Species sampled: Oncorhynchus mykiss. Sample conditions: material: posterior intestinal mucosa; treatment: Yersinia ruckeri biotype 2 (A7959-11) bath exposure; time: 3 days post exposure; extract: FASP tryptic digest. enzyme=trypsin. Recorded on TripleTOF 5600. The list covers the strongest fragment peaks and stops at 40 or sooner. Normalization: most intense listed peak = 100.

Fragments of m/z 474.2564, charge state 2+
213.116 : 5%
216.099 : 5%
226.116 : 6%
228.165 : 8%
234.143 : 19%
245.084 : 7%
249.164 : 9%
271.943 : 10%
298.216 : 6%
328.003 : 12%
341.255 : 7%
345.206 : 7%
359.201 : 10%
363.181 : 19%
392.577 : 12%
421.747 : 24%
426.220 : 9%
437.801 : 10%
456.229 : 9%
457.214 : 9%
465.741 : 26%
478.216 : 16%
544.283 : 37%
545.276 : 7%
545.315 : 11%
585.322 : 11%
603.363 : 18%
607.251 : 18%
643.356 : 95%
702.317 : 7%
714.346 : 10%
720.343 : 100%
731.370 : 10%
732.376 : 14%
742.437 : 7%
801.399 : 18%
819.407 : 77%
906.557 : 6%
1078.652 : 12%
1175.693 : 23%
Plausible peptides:
- KVLEDESK | 99%
Monoisotopic mass: 946.4971 Da
Precursor mass error: +1.2 ppm
Explained intensity: 44%
Bond coverage: 7 of 7
Fragment annotation: 720.343 [y6], 819.407 [y7], 465.741 [precursor-NH3++], 363.181 [y3], 234.143 [y2], 607.251 [y5], 801.399 [b7], 478.216 [y4], 585.322 [b5], 341.255 [b3], 702.317 [y6-H2O]